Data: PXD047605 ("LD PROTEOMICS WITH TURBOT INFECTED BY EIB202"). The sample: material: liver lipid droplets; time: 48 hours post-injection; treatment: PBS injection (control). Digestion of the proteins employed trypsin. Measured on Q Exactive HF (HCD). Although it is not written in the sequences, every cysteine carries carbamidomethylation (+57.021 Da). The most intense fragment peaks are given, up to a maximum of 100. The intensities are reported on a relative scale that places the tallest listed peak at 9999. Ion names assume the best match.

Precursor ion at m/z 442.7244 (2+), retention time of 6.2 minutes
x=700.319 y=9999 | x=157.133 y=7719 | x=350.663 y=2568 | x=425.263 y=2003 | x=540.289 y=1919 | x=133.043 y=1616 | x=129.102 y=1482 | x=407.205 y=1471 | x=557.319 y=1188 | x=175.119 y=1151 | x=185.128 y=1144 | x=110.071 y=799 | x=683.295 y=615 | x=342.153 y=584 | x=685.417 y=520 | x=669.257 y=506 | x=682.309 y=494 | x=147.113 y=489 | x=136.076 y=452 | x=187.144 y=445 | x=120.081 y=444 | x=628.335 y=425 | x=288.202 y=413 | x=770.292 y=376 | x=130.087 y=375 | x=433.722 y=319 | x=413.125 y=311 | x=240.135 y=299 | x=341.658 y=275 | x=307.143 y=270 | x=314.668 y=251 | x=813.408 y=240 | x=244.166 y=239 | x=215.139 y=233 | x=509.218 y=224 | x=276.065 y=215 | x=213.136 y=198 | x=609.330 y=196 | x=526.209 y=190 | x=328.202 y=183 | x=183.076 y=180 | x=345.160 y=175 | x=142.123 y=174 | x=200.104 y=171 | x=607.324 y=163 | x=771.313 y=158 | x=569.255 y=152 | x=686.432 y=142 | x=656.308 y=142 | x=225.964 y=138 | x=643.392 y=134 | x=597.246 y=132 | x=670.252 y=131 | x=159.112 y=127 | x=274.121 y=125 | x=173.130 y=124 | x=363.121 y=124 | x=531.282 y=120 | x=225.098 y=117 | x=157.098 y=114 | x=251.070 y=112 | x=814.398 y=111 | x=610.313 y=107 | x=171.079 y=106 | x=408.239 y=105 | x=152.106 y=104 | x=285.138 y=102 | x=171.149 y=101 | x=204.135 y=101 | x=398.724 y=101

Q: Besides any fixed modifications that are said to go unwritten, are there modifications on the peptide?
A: No, there is none to report.

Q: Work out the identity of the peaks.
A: Imm-H at 110.071, Imm-C(cam) at 133.043, a2 at 157.133, y1 at 175.119, b2 at 185.128, int. IC at 274.121, int. CD at 276.065, y2 at 288.202, y5-H2O++ at 341.658, y5-NH3++ at 342.153, b3 at 345.160, y5++ at 350.663, y6++ at 407.205, y3-NH3 at 408.239, int. CDH at 413.125, y3 at 425.263, p-H2O++ at 433.722, int. ICDH at 526.209, y4 at 540.289, b5 at 597.246, y5-H2O at 682.309, y5-NH3 at 683.295, y5 at 700.319, y6 at 813.408

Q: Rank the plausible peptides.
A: AICDHIR
Confidence in the match: 99%

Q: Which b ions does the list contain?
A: b2, b3 and b5.

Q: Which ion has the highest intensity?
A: m/z 700.319 = y5; the last 5 residues (CDHIR), charge 1+.

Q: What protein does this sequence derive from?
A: Malate dehydrogenase, cytoplasmic (F2P81_009763, A0A6A4SW39), residues 271 to 277 (not unique: other genes encoding it, 2).